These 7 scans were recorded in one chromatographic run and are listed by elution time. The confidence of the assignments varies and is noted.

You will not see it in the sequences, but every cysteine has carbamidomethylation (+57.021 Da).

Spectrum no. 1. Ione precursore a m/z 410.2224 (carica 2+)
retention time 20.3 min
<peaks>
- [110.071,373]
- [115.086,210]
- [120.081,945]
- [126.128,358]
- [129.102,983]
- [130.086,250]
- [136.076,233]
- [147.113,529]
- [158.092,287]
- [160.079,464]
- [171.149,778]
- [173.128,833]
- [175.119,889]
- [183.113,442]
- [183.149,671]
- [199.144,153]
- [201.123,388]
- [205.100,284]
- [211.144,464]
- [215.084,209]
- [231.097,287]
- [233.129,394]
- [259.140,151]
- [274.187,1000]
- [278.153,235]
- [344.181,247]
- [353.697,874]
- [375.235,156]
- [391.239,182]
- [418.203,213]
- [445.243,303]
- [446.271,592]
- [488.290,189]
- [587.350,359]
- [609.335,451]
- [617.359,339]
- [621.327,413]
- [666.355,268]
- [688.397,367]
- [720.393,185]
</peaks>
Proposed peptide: MTVVDVR, 0.99
Calculated mass: 818.4320 Da
Peaks accounted for:
<peaks>
- [110.071,373] [?]
- [115.086,210] [?]
- [120.081,945] [?]
- [126.128,358] [?]
- [129.102,983] [?]
- [130.086,250] [?]
- [136.076,233] [?]
- [147.113,529] [?]
- [158.092,287] [y1-NH3+]
- [160.079,464] [?]
- [171.149,778] [?]
- [173.128,833] [?]
- [175.119,889] [y1+]
- [183.113,442] [?]
- [183.149,671] [?]
- [199.144,153] [?]
- [201.123,388] [?]
- [205.100,284] [a2+]
- [211.144,464] [?]
- [215.084,209] [b2-H2O+]
- [231.097,287] [?]
- [233.129,394] [?]
- [259.140,151] [?]
- [274.187,1000] [y2+]
- [278.153,235] [?]
- [344.181,247] [?]
- [353.697,874] [?]
- [375.235,156] [?]
- [391.239,182] [?]
- [418.203,213] [?]
- [445.243,303] [?]
- [446.271,592] [?]
- [488.290,189] [?]
- [587.350,359] [y5+]
- [609.335,451] [?]
- [617.359,339] [?]
- [621.327,413] [?]
- [666.355,268] [?]
- [688.397,367] [y6+]
- [720.393,185] [?]
</peaks>

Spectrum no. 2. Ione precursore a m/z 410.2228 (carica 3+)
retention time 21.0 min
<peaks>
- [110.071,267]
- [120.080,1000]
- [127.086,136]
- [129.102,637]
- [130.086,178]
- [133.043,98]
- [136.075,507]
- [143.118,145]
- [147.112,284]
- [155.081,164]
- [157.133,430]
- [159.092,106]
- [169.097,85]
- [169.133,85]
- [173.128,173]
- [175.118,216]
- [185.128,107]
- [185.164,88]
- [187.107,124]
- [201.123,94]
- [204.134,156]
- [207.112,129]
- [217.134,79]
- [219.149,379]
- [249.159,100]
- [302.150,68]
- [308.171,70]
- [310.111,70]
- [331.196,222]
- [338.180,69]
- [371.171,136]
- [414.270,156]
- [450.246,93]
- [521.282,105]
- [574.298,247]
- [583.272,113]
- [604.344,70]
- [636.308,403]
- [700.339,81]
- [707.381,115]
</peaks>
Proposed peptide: no reliable match

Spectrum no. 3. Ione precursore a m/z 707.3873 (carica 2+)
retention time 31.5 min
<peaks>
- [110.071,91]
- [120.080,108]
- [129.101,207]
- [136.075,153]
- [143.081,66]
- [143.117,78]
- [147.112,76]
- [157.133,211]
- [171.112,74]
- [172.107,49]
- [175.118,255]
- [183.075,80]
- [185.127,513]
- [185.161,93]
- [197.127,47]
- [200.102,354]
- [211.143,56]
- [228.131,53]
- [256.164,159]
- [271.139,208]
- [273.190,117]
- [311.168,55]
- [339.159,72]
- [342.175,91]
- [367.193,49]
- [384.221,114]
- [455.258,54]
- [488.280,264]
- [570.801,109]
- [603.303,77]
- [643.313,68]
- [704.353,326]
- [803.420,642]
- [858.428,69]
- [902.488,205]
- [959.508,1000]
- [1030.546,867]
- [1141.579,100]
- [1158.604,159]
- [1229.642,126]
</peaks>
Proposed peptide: LAAQAGVVTDALER, 0.99
Calculated mass: 1412.7623 Da
Peaks accounted for:
<peaks>
- [110.071,91] [?]
- [120.080,108] [?]
- [129.101,207] [?]
- [136.075,153] [?]
- [143.081,66] [AA internal]
- [143.117,78] [?]
- [147.112,76] [?]
- [157.133,211] [a2+]
- [171.112,74] [?]
- [172.107,49] [AQ-CO internal]
- [175.118,255] [y1+]
- [183.075,80] [?]
- [185.127,513] [b2+]
- [185.161,93] [?]
- [197.127,47] [?]
- [200.102,354] [AQ internal]
- [211.143,56] [?]
- [228.131,53] [AGV internal]
- [256.164,159] [b3+]
- [271.139,208] [AAQ internal]
- [273.190,117] [?]
- [311.168,55] [?]
- [339.159,72] [?]
- [342.175,91] [AAQA internal]
- [367.193,49] [b4-NH3+]
- [384.221,114] [b4+]
- [455.258,54] [b5+]
- [488.280,264] [y4+]
- [570.801,109] [y11-H2O++]
- [603.303,77] [y5+]
- [643.313,68] [?]
- [704.353,326] [y6+]
- [803.420,642] [y7+]
- [858.428,69] [?]
- [902.488,205] [y8+]
- [959.508,1000] [y9+]
- [1030.546,867] [y10+]
- [1141.579,100] [y11-NH3+]
- [1158.604,159] [y11+]
- [1229.642,126] [y12+]
</peaks>

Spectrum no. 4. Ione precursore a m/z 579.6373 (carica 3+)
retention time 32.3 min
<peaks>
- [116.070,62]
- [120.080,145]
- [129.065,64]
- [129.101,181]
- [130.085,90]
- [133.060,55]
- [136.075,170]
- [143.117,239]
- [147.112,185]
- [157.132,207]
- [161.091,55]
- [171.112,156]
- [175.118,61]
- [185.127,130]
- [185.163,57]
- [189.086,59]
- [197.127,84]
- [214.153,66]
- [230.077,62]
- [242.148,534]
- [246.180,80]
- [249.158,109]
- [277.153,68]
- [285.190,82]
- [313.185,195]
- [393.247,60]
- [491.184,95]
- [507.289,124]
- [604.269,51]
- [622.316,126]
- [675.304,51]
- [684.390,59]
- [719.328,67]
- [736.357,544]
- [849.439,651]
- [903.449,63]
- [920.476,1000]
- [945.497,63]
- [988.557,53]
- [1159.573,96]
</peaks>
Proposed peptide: STLYLPDTAKEELEK, 0.60
Peaks accounted for:
<peaks>
- [116.070,62] [?]
- [120.080,145] [?]
- [129.065,64] [?]
- [129.101,181] [y1-H2O+]
- [130.085,90] [y1-NH3+]
- [133.060,55] [?]
- [136.075,170] [imm. Y]
- [143.117,239] [?]
- [147.112,185] [y1+]
- [157.132,207] [?]
- [161.091,55] [a2+]
- [171.112,156] [?]
- [175.118,61] [?]
- [185.127,130] [?]
- [185.163,57] [?]
- [189.086,59] [b2+]
- [197.127,84] [?]
- [214.153,66] [?]
- [230.077,62] [?]
- [242.148,534] [?]
- [246.180,80] [?]
- [249.158,109] [?]
- [277.153,68] [?]
- [285.190,82] [?]
- [313.185,195] [?]
- [393.247,60] [?]
- [491.184,95] [?]
- [507.289,124] [?]
- [604.269,51] [?]
- [622.316,126] [?]
- [675.304,51] [?]
- [684.390,59] [?]
- [719.328,67] [?]
- [736.357,544] [?]
- [849.439,651] [?]
- [903.449,63] [?]
- [920.476,1000] [?]
- [945.497,63] [?]
- [988.557,53] [?]
- [1159.573,96] [y10+]
</peaks>

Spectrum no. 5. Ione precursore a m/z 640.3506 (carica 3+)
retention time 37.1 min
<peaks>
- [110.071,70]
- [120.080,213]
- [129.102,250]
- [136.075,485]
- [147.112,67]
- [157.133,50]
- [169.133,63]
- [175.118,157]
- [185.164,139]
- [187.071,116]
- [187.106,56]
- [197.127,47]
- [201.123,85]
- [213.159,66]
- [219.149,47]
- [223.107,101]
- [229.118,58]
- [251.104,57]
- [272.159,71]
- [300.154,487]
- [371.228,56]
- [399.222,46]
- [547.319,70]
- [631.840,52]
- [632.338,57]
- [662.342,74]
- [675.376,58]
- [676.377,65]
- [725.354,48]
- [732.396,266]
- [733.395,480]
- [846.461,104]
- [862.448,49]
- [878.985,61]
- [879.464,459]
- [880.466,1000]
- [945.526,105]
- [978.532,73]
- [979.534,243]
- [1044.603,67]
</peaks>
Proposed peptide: YSNGEPVKVVIADTTIGR, 0.90
Calculated mass: 1918.0160 Da
Peaks accounted for:
<peaks>
- [110.071,70] [?]
- [120.080,213] [?]
- [129.102,250] [?]
- [136.075,485] [imm. Y]
- [147.112,67] [?]
- [157.133,50] [?]
- [169.133,63] [?]
- [175.118,157] [y1+]
- [185.164,139] [?]
- [187.071,116] [?]
- [187.106,56] [?]
- [197.127,47] [?]
- [201.123,85] [?]
- [213.159,66] [?]
- [219.149,47] [?]
- [223.107,101] [a2+]
- [229.118,58] [?]
- [251.104,57] [b2+]
- [272.159,71] [TIG internal]
- [300.154,487] [?]
- [371.228,56] [?]
- [399.222,46] [?]
- [547.319,70] [y5+]
- [631.840,52] [?]
- [632.338,57] [?]
- [662.342,74] [y6+]
- [675.376,58] [?]
- [676.377,65] [?]
- [725.354,48] [?]
- [732.396,266] [?]
- [733.395,480] [y7+]
- [846.461,104] [y8+]
- [862.448,49] [?]
- [878.985,61] [?]
- [879.464,459] [?]
- [880.466,1000] [?]
- [945.526,105] [y9+]
- [978.532,73] [?]
- [979.534,243] [?]
- [1044.603,67] [y10+]
</peaks>
Further peaks fit a co-eluting peptide: ADLVFGSNSVLR [z=2] - 187.071 is b2+, 300.154 is b3+, 399.222 is b4+, 675.376 is y6+, 732.396 is y7+, 879.464 is y8+, 978.532 is y9+

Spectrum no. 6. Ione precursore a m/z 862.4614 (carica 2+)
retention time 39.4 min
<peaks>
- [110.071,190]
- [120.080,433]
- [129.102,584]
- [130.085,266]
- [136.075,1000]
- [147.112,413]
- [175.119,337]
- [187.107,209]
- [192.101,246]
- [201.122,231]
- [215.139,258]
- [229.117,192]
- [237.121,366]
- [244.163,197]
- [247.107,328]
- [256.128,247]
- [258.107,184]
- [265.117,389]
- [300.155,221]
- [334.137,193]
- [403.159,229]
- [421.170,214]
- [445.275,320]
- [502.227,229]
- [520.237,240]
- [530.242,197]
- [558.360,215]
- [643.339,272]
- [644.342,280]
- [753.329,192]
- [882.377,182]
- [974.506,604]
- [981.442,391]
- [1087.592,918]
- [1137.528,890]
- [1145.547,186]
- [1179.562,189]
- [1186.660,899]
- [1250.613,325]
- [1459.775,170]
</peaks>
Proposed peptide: YTSSVVIDDSVIQGIK, 0.90
Calculated mass: 1722.9040 Da
Peaks accounted for:
<peaks>
- [110.071,190] [?]
- [120.080,433] [?]
- [129.102,584] [y1-H2O+]
- [130.085,266] [y1-NH3+]
- [136.075,1000] [imm. Y]
- [147.112,413] [y1+]
- [175.119,337] [?]
- [187.107,209] [SV internal]
- [192.101,246] [?]
- [201.122,231] [ID-CO internal]
- [215.139,258] [?]
- [229.117,192] [ID internal]
- [237.121,366] [a2+]
- [244.163,197] [?]
- [247.107,328] [b2-H2O+]
- [256.128,247] [?]
- [258.107,184] [?]
- [265.117,389] [b2+]
- [300.155,221] [?]
- [334.137,193] [b3-H2O+]
- [403.159,229] [?]
- [421.170,214] [b4-H2O+]
- [445.275,320] [y4+]
- [502.227,229] [?]
- [520.237,240] [b5-H2O+]
- [530.242,197] [?]
- [558.360,215] [y5+]
- [643.339,272] [?]
- [644.342,280] [?]
- [753.329,192] [?]
- [882.377,182] [?]
- [974.506,604] [y9+]
- [981.442,391] [?]
- [1087.592,918] [y10+]
- [1137.528,890] [?]
- [1145.547,186] [?]
- [1179.562,189] [?]
- [1186.660,899] [y11+]
- [1250.613,325] [?]
- [1459.775,170] [?]
</peaks>
Further peaks fit a co-eluting peptide: GTDTTIGVVEGMQFDR [z=2] - 175.119 is y1+, 753.329 is y6+, 882.377 is y7+, 981.442 is y8+, 1137.528 is y10+, 1250.613 is y11+

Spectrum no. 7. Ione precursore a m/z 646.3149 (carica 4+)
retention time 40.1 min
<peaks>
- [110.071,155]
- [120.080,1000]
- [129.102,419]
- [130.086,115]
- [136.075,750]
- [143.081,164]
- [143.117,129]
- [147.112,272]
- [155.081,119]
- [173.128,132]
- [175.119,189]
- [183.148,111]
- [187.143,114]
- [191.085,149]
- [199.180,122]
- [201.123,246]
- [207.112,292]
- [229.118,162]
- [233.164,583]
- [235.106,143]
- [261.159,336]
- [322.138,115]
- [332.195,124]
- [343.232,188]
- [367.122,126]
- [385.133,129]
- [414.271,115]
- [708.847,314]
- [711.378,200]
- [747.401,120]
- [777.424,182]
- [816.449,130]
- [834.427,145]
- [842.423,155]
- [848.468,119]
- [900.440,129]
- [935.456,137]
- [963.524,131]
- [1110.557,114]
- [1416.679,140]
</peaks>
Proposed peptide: LFAYSMADGPLPEHFEPHEAPVK, 0.90
Calculated mass: 2581.2311 Da
Peaks accounted for:
<peaks>
- [110.071,155] [imm. H]
- [120.080,1000] [imm. F]
- [129.102,419] [y1-H2O+]
- [130.086,115] [y1-NH3+]
- [136.075,750] [imm. Y]
- [143.081,164] [?]
- [143.117,129] [?]
- [147.112,272] [y1+]
- [155.081,119] [GP internal]
- [173.128,132] [?]
- [175.119,189] [?]
- [183.148,111] [?]
- [187.143,114] [?]
- [191.085,149] [?]
- [199.180,122] [?]
- [201.123,246] [?]
- [207.112,292] [AY-CO internal]
- [229.118,162] [?]
- [233.164,583] [a2+]
- [235.106,143] [AY internal]
- [261.159,336] [b2+]
- [322.138,115] [AYS internal]
- [332.195,124] [b3+]
- [343.232,188] [y3+]
- [367.122,126] [?]
- [385.133,129] [?]
- [414.271,115] [y4+]
- [708.847,314] [y12++]
- [711.378,200] [?]
- [747.401,120] [?]
- [777.424,182] [y7+]
- [816.449,130] [?]
- [834.427,145] [?]
- [842.423,155] [y15++]
- [848.468,119] [?]
- [900.440,129] [?]
- [935.456,137] [y17++]
- [963.524,131] [?]
- [1110.557,114] [?]
- [1416.679,140] [y12+]
</peaks>

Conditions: Experimental condition: organism: human gut metagenome; material: feces (ex vivo cultured gut microbiota). Digestion was done with trypsin. Note that the data were acquired on Orbitrap Exploris 480 with HCD fragmentation.